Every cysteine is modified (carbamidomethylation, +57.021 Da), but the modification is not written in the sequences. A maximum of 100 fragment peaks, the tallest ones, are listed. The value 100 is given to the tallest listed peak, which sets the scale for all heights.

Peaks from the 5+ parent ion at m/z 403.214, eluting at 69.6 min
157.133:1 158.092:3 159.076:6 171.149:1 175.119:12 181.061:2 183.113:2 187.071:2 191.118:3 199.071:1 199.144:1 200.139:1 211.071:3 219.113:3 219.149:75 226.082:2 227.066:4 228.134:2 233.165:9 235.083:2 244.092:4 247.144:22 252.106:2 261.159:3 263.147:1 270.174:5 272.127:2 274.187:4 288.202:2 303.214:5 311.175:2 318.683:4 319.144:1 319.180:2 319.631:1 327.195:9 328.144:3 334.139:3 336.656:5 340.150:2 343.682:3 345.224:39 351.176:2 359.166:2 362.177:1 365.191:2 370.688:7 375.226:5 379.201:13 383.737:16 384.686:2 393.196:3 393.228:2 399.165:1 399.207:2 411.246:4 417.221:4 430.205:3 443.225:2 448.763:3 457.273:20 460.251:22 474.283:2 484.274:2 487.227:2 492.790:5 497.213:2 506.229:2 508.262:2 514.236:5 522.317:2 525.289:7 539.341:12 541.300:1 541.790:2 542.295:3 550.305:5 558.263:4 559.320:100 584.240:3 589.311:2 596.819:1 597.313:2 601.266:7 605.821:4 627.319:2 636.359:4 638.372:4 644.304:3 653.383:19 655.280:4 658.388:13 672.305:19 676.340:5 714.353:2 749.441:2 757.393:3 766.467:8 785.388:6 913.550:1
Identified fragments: 303.21 = y2 +RK, 539.34 = y4 +HV, 270.17 = y4^2, 653.38 = y5 +N, 327.20 = y5^2, 766.47 = y6 +L, 383.74 = y6^2, 457.27 = y7^2 +F, 492.79 = y8^2 +A, 550.31 = y9^2 +D, 159.08 = b2 +AS, 430.21 = b4 +DR, 558.26 = b5 +Q, 672.31 = b6 +N, 336.66 = b6^2, 785.39 = b7 +L, 393.20 = b7^2, 522.32 = y4-NH3, 636.36 = y5-NH3, 318.68 = y5-NH3^2, 749.44 = y6-NH3, 375.23 = y6-NH3^2, 448.76 = y7-NH3^2, 484.27 = y8-NH3^2, 541.30 = y9-H2O^2, 541.79 = y9-NH3^2, 605.82 = y10-NH3^2, 655.28 = b6-NH3, 328.14 = b6-NH3^2, 384.69 = b7-NH3^2, 506.23 = b9-NH3^2, 757.39 = a7, 334.14 = int(DAF), 351.18 = int(NHV), 359.17 = int(SDR), 365.19 = int(LNH), 399.21 = int(RQN), 487.23 = int(SDRQ), 514.24 = int(DRQN), 542.30 = y9-NH3^2+i
Assignment: ASDRQNLQDAFLNHVRK
Confidence: 99%
Calculated monoisotopic mass: 2011.0348 Da
Matched intensity: 33%
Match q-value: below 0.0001
Organism: Ruegeria pomeroyi
Order not shown by the fragments: A1-S2, D3-R4, H14-V15, R16-K17
Probable second peptide in the scan: FVVDGLR (2+), giving 175.12 = y1, 247.14 = b2, 288.20 = y2, 345.22 = y3, 460.25 = y4, 559.32 = y5, 658.39 = y6

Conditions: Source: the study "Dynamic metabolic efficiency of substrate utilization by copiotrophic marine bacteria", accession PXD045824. Species listed for the study: Alteromonas macleodii and Ruegeria pomeroyi DSS-3. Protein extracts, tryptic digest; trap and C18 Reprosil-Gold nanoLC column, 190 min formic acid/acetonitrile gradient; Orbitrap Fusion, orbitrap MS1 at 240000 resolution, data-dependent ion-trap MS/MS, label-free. Experimental condition: strain: DSS-3; material: cells; medium: glucose + acetate. Proteins were subjected to digestion with trypsin. Measurements were performed with Orbitrap Fusion as the instrument.